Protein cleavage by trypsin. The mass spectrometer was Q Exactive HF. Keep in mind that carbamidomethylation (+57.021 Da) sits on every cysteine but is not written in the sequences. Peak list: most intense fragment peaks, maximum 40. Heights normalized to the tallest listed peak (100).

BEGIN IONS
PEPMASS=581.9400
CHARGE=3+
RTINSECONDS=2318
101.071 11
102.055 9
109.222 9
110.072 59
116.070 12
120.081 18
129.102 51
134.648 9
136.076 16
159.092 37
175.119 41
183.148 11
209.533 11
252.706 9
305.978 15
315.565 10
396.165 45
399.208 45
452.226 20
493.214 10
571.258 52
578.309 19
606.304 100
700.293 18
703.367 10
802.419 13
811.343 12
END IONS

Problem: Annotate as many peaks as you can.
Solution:
606.30: b5
110.07: imm(H)
571.26: y5
396.17: b3
399.21: y3
175.12: y1
578.31: a5
120.08: imm(F)
700.29: y6
802.42: b7
811.34: y7-NH3
101.07: imm(Q)
703.37: b6
493.21: b4
102.06: imm(E)

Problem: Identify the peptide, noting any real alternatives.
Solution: (pyro)-QFHPLPVNQEGDSHR
Conf.: 90%